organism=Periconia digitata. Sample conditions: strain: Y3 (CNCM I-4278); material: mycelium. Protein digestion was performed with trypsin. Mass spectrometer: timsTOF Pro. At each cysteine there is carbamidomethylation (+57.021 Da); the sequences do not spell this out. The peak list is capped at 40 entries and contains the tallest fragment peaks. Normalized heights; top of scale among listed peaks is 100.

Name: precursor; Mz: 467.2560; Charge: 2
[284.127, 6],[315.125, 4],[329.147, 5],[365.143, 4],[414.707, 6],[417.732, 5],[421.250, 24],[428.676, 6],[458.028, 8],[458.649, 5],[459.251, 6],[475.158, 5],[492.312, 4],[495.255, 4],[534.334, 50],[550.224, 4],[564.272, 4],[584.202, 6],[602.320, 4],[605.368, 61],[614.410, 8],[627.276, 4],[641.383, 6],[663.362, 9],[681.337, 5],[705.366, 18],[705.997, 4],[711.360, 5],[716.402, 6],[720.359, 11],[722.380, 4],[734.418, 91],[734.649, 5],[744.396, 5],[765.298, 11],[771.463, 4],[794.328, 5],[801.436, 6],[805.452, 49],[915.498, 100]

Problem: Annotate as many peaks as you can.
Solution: 329.147: b3, 421.250: y3, 495.255: b5-H2O, 534.334: y4, 605.368: y5, 716.402: y6-H2O, 734.418: y6, 805.452: y7

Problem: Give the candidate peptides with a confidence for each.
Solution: QAEALFVR (firm)

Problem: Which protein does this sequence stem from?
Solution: AB hydrolase-1 domain-containing protein (PDIGIT_LOCUS14587, A0A9W4XUR5), residues 172 to 179.

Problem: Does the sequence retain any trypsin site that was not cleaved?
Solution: Missed cleavages: none.

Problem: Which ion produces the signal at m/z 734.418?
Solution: It is y6 at m/z 734.418: the last 6 residues (EALFVR), charge 1+.

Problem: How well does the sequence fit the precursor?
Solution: Compared with the calculated m/z (467.2613), the error amounts to -11.3 ppm.